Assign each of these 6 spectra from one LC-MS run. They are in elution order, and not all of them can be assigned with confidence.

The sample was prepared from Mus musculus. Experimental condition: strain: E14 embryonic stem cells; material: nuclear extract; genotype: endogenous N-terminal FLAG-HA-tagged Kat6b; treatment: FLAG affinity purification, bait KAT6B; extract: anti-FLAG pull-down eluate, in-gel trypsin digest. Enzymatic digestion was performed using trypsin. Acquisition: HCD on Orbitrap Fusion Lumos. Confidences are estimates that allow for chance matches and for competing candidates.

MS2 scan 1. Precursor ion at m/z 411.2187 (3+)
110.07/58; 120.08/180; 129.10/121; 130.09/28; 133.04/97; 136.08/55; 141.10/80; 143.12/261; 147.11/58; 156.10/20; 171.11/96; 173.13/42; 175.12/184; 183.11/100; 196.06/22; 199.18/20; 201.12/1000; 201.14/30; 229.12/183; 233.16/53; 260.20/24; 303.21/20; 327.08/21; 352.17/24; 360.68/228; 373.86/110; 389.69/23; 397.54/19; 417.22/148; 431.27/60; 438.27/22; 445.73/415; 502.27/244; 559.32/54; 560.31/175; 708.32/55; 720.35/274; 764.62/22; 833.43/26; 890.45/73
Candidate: DLLGLC(cam)EQKR
Probability correct: 99%
Other contenders: none close
Fragment matches: immonium C(cam) 133.04, LG-CO internal 143.12, LG internal 171.11, y1 175.12, a2 201.12, b2 229.12, y2 303.21, y5-NH3^2 352.17, y5^2 360.68, y6^2 417.22, y3 431.27, y7^2 445.73, y8^2 502.27, y4 560.31, y5 720.35, y6 833.43, y7 890.45

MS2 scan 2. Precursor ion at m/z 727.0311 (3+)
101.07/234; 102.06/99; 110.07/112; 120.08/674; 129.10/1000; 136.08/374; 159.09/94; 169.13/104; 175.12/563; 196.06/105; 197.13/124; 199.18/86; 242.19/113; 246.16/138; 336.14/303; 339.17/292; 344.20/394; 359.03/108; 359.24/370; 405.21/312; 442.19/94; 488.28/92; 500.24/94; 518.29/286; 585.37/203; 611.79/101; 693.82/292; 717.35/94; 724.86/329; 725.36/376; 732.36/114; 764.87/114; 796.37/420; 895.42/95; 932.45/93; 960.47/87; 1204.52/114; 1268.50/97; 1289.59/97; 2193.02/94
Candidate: KLPVFPTQDEEVMM(ox)LTER
Probability correct: 50%
Other contenders: KLPVFPTQDEEVM(ox)MLTER (40%)
Fragment matches (first sequence): immonium Q 101.07, immonium E 102.06, immonium F 120.08, y1 175.12, b2 242.19, PVF internal 344.20, y3 405.21, PTQD internal 442.19, y4 518.29, b5 585.37, y6 796.37

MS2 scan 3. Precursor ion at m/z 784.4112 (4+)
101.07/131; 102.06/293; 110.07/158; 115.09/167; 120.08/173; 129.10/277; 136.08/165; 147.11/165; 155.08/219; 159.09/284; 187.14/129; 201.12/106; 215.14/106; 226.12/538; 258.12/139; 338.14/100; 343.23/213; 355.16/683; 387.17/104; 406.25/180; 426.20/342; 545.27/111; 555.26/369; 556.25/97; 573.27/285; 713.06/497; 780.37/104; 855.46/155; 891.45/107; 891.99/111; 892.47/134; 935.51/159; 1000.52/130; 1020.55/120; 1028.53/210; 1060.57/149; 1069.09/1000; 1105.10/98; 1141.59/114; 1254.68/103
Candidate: WAESVPQEAPGLSNTSLIILHQLEDKMK
Probability correct: 90%
Other contenders: none close
Fragment matches: immonium Q 101.07, immonium E 102.06, immonium H 110.07, y1-H2O 129.10, y1 147.11, PG internal 155.08, immonium W 159.09, LS internal 201.12, PQ internal 226.12, b2 258.12, PQE internal 355.16, b3 387.17, y3 406.25, PQEA internal 426.20, a5 545.27, b5-H2O 555.26, b5 573.27, y19^3 713.06, b7-H2O 780.37, y7 891.45, y15^2 891.99, y16^2 935.51, y18^2 1020.55, y8 1028.53, y19-NH3^2 1060.57, y19^2 1069.09, y9 1141.59, y10 1254.68

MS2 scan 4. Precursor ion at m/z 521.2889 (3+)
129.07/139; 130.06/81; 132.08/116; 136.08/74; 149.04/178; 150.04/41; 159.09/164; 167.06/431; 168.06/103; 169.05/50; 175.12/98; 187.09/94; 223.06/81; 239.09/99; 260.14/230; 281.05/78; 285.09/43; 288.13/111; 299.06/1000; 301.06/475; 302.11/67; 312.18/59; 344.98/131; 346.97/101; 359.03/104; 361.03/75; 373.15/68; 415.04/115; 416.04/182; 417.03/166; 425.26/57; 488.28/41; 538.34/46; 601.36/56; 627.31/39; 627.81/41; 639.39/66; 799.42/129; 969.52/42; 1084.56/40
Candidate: EQSQVLYLLDVVR
Probability correct: 90%
Other contenders: none close
Fragment matches: immonium Y 136.08, y1 175.12, y4 488.28, y5 601.36

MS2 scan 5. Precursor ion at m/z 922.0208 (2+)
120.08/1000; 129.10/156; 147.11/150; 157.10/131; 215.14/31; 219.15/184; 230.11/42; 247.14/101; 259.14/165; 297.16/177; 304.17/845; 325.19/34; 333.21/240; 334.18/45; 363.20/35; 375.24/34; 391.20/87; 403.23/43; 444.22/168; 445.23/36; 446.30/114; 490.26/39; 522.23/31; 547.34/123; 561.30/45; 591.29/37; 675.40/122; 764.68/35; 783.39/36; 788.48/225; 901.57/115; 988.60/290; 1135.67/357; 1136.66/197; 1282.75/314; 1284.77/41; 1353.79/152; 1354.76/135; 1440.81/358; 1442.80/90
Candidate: GVFVSAFFSLLQTLSVK
Probability correct: 99%
Other contenders: none close
Fragment matches: immonium F 120.08, a2 129.10, y1 147.11, b2 157.10, TL internal 215.14, VF-CO internal 219.15, QT internal 230.11, VF internal 247.14, b3 304.17, y3 333.21, FVS internal 334.18, a4 375.24, b4 403.23, y4 446.30, b5 490.26, y5 547.34, b6 561.30, y6 675.40, y7 788.48, y8 901.57, y9 988.60, y10 1135.67, y11 1282.75, y12 1353.79, y13 1440.81

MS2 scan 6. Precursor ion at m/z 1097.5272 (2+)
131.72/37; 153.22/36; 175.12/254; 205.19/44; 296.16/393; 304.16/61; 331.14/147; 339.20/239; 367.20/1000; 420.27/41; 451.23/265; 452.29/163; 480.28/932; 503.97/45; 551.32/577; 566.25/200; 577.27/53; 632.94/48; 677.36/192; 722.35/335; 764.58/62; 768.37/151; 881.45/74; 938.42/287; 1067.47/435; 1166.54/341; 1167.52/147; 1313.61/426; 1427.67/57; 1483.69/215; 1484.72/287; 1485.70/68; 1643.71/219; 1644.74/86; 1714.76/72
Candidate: (pyro)-QLAALAC(cam)GLFVESEGVDFER
Probability correct: 99%
Other contenders: none close
Fragment matches: y1 175.12, b3 296.16, y2 304.16, C(cam)GL internal 331.14, a4 339.20, b4 367.20, y3 451.23, a5 452.29, b5 480.28, b6 551.32, y4 566.25, y6 722.35, b8 768.37, b9 881.45, y8 938.42, y9 1067.47, y10 1166.54, y11 1313.61, y13 1483.69, y14 1643.71, y15 1714.76